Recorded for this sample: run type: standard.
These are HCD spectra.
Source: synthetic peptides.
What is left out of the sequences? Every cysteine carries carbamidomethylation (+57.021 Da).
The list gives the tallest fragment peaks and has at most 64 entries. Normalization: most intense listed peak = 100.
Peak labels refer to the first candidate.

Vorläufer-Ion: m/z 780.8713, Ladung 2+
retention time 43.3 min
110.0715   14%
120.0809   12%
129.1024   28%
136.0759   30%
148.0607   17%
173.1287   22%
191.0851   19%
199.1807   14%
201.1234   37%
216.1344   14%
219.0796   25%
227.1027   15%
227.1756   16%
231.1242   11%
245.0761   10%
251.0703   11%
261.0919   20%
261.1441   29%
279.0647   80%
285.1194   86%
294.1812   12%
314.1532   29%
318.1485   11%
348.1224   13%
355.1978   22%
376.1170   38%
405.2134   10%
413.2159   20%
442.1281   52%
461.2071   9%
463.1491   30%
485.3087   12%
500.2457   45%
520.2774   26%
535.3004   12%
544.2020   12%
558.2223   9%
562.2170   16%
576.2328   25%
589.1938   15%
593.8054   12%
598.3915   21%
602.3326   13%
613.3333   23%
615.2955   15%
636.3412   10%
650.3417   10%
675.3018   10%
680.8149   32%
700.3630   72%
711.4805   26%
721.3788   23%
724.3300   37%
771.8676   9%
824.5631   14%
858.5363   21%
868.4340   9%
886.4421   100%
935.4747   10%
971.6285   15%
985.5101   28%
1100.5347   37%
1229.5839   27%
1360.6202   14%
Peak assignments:
- y1, 148.0607
- y2, 285.1194
- y3, 413.2159
- y4, 500.2457
- y5, 613.3333
- y6, 700.3630
- y7, 886.4421
- y8, 985.5101
- y9, 1100.5347
- y10, 1229.5839
- y10(2+), 615.2955
- y11, 1360.6202
- y11(2+), 680.8149
- y12(2+), 724.3300
- b2, 201.1234
- b4, 461.2071
- b5, 576.2328
- b6, 675.3018
- y7-H2O, 868.4340
- b3-H2O, 314.1532
- b5-H2O, 558.2223
- a2, 173.1287
- precursor-H2O(2+), 771.8676
- int. SM-CO, 191.0851
- int. SK, 216.1344
- int. SM, 219.0796
- int. ED, 245.0761
- int. ME, 261.0919
- int. SME, 348.1224
- int. MED, 376.1170
- int. SMED, 463.1491
- imm H, 110.0715
Candidate: LSMEDVWSLSKHE, probability 0.99
Formula: C68H105N17O23S
Intensity explained: 59%
Cleavages seen: 12 of 12
Measured neutral mass: 1559.728 Da